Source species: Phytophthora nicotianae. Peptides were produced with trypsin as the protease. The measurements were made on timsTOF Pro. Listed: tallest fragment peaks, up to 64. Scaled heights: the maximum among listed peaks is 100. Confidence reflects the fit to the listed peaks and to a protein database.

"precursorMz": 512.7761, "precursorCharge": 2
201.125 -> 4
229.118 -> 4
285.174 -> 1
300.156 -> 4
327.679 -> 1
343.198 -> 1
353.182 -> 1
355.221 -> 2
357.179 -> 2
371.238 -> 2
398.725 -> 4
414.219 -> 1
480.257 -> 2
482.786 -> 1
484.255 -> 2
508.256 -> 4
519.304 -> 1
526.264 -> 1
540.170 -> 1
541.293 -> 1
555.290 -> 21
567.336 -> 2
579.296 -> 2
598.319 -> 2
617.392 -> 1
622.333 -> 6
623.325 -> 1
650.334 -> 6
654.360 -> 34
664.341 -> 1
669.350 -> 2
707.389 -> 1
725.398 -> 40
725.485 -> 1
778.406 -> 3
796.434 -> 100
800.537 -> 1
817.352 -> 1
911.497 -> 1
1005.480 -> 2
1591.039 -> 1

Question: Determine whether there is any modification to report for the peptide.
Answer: Modifications to report: none.

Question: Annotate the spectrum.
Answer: y4 at 484.255, y5 at 555.290, y6 at 654.360, y6++ at 327.679, y7 at 725.398, y8 at 796.434, y8++ at 398.725, b2 at 229.118, b3 at 300.156, b6 at 541.293, y7-H2O at 707.389, y8-H2O at 778.406, b4-H2O at 353.182, a2 at 201.125

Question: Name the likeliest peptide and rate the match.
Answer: DIAAVAEAHK 0.99

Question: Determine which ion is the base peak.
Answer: The ion y8 gives the peak at m/z 796.434; it corresponds to the last 8 residues (AAVAEAHK), charge 1+.

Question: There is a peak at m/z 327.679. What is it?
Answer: m/z 327.679 represents y6++, namely the last 6 residues (VAEAHK), charge 2+.

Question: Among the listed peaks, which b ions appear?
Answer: b2, b3 and b6.